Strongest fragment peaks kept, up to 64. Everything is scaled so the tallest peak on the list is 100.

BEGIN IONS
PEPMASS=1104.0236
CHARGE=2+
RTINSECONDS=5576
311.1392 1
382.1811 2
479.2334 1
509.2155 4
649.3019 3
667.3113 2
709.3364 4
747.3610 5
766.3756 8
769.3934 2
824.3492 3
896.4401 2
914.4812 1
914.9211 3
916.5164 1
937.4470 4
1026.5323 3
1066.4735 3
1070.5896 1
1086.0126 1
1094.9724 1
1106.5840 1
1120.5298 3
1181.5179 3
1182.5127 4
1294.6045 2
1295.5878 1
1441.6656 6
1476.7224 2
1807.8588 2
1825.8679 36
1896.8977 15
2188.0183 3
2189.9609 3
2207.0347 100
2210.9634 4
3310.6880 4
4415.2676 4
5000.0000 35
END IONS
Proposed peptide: FYAPSTVFIDEIDSLC(+57.02)SSR
Match confidence: 99%
Elemental formula: C98H147N23O33S
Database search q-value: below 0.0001
From protein: Katanin p60 ATPase-containing subunit A1 (KATNA1, A0A814G9X5)
Precursor neutral mass: 2206.033 Da
Order not shown by the fragments: F1-Y2, S5-T6, S14-L15, C16-R19
Explained peaks:
b_2	311.1392
b_3	382.1811
b_4	479.2334
y_4	509.2155
b_6-H2O	649.3019
b_6	667.3113
y_6	709.3364
b_7	766.3756
y_7	824.3492
y_8	937.4470
b_9	1026.5323
y_9	1066.4735
y_10	1181.5179
y_10 isotope	1182.5127
y_11	1294.6045
y_12	1441.6656
y_16-H2O	1807.8588
y_16	1825.8679
y_17	1896.8977
precursor	2207.0347

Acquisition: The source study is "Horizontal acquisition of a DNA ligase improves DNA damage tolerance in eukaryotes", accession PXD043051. The sample was obtained from Adineta vaga. The sample: material: whole animal soluble protein extract. Proteolytic enzyme: trypsin. Data were collected on timsTOF Pro.